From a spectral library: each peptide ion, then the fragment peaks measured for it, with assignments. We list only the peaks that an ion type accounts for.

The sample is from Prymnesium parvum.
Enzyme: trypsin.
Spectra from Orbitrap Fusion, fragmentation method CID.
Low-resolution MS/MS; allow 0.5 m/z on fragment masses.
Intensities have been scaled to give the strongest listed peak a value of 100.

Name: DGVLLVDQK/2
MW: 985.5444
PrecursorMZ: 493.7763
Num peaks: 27
173.02 4 b_2
244.15 20 a_3
257.19 4 y_2-H2O
258.15 9 y_2-NH3
272.14 69 b_3
275.21 21 y_2
367.24 3 b_4-H2O
372.15 3 y_3-H2O
385.21 47 b_4
386.21 9 b_4 M+1
390.18 48 y_3
391.18 5 y_3 M+1
480.26 8 b_5-H2O
484.83 12 precursor-H2O++
489.25 38 y_4
490.27 6 y_4 M+1
498.42 6 b_5
579.35 5 b_6-H2O
597.37 34 b_6
598.33 8 b_6 M+1
602.38 59 y_5
603.38 21 y_5 M+1
712.39 13 b_7
713.32 6 b_7 M+1
715.45 100 y_6
716.42 45 y_6 M+1
840.40 4 b_8
Match confidence: 99%

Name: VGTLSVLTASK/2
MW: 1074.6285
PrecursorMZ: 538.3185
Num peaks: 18
234.17 2 y_2
258.13 4 b_3
305.21 3 y_3
371.19 4 b_4
406.28 10 y_4
440.30 3 b_5-H2O
451.23 11 y_9-H2O++
458.40 4 b_5
460.25 6 y_9++
519.44 11 y_5
529.34 100 precursor-H2O++
557.34 2 b_6
618.40 7 y_6
652.45 3 b_7-H2O
670.50 7 b_7
705.45 18 y_7
818.45 5 y_8
919.55 4 y_9
Match confidence: 99%

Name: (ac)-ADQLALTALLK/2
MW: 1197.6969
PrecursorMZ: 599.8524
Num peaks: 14
260.25 14 y_2
373.19 40 y_3
444.28 45 y_4
470.16 79 b_4
541.24 78 b_5
545.30 15 y_5
590.72 13 precursor-H2O++
654.44 30 b_6
658.51 49 y_6
729.47 100 y_7
755.40 37 b_7
842.52 23 y_8
1052.46 46 b_10
1053.65 37 b_10 M+1
Match confidence: 99%

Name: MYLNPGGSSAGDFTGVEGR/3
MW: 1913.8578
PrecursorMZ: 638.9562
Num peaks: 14
232.24 16 y_2
295.16 13 b_2
361.15 45 y_3
362.23 11 y_3 M+1
408.26 21 b_3
460.21 22 y_4
517.30 100 y_5
522.27 86 b_4
523.27 29 b_4 M+1
618.35 49 y_6
697.82 27 y_15++
699.80 20 b_14++
937.47 32 y_9
938.45 20 y_9 M+1
Match confidence: 99%

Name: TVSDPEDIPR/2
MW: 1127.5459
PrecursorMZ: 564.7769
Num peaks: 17
173.14 19 a_2
175.21 3 y_1
201.10 27 b_2
272.16 19 y_2
288.23 4 b_3
363.68 6 y_6++
403.19 16 b_4
464.84 9 y_8++
555.73 64 precursor-H2O++
726.44 33 y_6
744.30 4 b_7
839.40 4 b_8-H2O
841.40 9 y_7
857.35 12 b_8
911.32 3 y_8-NH3
928.48 100 y_8
929.31 3 y_8 M+1
Match confidence: 99%